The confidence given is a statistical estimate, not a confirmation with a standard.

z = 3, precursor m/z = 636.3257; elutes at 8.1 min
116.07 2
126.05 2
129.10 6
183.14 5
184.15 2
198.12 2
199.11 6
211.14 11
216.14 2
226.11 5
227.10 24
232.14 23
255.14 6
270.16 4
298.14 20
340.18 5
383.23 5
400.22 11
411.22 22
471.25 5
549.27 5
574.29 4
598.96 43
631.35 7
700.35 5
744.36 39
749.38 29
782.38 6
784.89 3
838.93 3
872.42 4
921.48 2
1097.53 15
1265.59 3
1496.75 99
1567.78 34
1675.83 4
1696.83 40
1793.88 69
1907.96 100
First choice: IPEAPSSKPQQPQATDGR
Match confidence: 99%
Theoretical neutral mass: 1905.9545 Da | Intensity explained: 62% | Bonds covered: 9 of 17 | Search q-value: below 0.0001 | Neutral mass: 1905.955 Da | Order not fixed by the main ion series: S6-K8, P9-Q10, P12-D16, G17-R18
Peak assignments:
* 1496.75 = y14
* 1793.88 = y17
* 1696.83 = y16
* 744.36 = y7
* 1567.78 = y15
* 227.10 = PE internal
* 232.14 = y2
* 411.22 = b4
* 1097.53 = y10
* 400.22 = PSSK internal
* 211.14 = b2
* 199.11 = PE-CO internal
* 549.27 = y10²⁺
* 340.18 = b3
* 383.23 = a4
* 700.35 = y13²⁺
* 872.42 = y8
* 1675.83 = b16
* 198.12 = SK-H2O internal
* 216.14 = SK internal

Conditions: Sample conditions: organism: Schwanniomyces etchellsii; strain: CECT 11406; material: yeast cells. Digestion protease: trypsin. These spectra were measured on TripleTOF 6600+.